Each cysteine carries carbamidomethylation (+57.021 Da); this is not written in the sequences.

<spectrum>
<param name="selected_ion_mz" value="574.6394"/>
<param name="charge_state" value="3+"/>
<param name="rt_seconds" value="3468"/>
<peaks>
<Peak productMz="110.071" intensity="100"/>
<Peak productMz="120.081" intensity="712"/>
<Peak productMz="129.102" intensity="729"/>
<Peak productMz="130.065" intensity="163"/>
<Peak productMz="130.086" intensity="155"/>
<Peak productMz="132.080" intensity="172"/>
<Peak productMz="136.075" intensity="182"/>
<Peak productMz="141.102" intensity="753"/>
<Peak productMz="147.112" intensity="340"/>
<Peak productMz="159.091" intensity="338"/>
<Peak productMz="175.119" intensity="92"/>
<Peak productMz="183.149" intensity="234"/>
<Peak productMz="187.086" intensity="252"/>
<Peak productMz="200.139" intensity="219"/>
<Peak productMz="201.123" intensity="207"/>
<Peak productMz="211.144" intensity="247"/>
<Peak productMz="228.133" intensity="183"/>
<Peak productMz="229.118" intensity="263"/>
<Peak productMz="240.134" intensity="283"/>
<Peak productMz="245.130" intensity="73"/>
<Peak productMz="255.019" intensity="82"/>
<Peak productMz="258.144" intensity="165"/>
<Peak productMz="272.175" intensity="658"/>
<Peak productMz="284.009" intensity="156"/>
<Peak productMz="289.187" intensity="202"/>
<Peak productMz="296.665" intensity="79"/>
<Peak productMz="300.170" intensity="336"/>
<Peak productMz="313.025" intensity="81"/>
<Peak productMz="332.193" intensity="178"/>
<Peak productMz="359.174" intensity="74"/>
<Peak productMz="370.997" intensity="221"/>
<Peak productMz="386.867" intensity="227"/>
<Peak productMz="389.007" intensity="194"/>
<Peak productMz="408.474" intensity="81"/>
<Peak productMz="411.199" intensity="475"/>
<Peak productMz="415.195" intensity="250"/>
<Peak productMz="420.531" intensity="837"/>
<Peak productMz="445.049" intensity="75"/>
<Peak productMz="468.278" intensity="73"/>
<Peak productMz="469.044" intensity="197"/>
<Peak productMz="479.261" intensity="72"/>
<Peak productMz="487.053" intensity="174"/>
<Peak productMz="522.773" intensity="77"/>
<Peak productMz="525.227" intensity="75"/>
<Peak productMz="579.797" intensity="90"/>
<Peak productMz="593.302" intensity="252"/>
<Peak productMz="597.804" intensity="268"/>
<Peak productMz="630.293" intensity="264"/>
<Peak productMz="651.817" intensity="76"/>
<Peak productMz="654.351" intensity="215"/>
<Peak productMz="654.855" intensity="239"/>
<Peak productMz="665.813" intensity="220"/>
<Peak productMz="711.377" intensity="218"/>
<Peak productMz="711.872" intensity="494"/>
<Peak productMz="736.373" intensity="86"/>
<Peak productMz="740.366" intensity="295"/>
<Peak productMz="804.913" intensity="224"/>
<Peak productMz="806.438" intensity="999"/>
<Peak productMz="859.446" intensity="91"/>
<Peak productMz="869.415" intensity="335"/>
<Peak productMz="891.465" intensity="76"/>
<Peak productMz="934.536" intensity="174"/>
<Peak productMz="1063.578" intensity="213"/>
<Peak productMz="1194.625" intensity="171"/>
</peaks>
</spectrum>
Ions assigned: y1 (147.112), y3 (289.187), y8 (806.438), y9 (934.536), y10 (1063.578), y11 (1194.625), y11^2+ (597.804), y12^2+ (654.351), y13^2+ (711.872), y14^2+ (804.913), b2 (300.170), b3 (415.195), y1-18 (129.102), y1-17 (130.086), y2-18 (200.139), y2-17 (201.123), a2 (272.175), internal SVA-18 (240.134), internal SVA (258.144), immonium F (120.081), immonium W (159.091), y12^2+ isotope (654.855)
Peptide call: LWN(deam)LMEKPFSSVAAK (prob. 80%) or LWNLMEKPFSSVAAK selected as M+1 (prob. 10%)
Either deamidation, or the instrument picked a heavier isotope.
Protein match: Potassium voltage-gated channel subfamily V member 2 (KCNV2, Q8TDN2)
Protein's organism: Homo sapiens

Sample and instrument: The analysed material came from Homo sapiens. Digest: trypsin. Fragmentation method: HCD.